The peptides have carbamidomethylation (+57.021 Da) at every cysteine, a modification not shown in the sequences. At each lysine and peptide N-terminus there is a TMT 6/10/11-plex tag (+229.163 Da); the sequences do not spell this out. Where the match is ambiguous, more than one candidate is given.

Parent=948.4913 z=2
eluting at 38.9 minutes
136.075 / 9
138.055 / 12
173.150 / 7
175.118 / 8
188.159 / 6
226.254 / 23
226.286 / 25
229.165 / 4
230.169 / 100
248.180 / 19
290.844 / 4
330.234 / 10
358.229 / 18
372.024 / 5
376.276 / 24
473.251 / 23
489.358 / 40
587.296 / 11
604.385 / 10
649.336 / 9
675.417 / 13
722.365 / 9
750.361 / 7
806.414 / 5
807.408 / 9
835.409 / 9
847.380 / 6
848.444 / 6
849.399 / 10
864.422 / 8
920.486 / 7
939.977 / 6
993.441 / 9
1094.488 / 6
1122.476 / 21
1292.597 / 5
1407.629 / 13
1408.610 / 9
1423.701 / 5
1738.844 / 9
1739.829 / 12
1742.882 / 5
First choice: QDNYNEEVADLK, 0.99
PTMs: only the fixed ones; Elemental formula: C76[13C]8H132N18[15N]2O29; Share of listed intensity explained: 63%; Protein match: Activating signal cointegrator 1 complex subunit 3 (ASCC3, Q8N3C0); Protein's organism: Homo sapiens
Fragment annotation:
y_1 +K: 376.276
y_2 +L: 489.358
y_3 +D: 604.385
y_4 +A: 675.417
y_10: 1423.701
b_1 +Q: 358.229
b_2 +D: 473.251
b_3 +N: 587.296
b_4 +Y: 750.361
b_5 +N: 864.422
b_6 +E: 993.441
b_7 +E: 1122.476
b_9 +VA: 1292.597
b_10 +D: 1407.629
b_5-NH3: 847.380
a_1: 330.234
a_4: 722.365
a_7: 1094.488
prec-NH3(2+): 939.977
immonium Y: 136.075
cleaved tag: 230.169

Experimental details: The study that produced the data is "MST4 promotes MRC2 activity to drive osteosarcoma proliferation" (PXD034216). Sample origin: Homo sapiens. Experimental condition: strain: SaOS-2; material: osteosarcoma cells; tmt mix: MST4 overexpression and empty vector control, three replicates each. The digest was prepared with trypsin. Tandem mass spectra were obtained on Orbitrap Fusion by means of HCD fragmentation.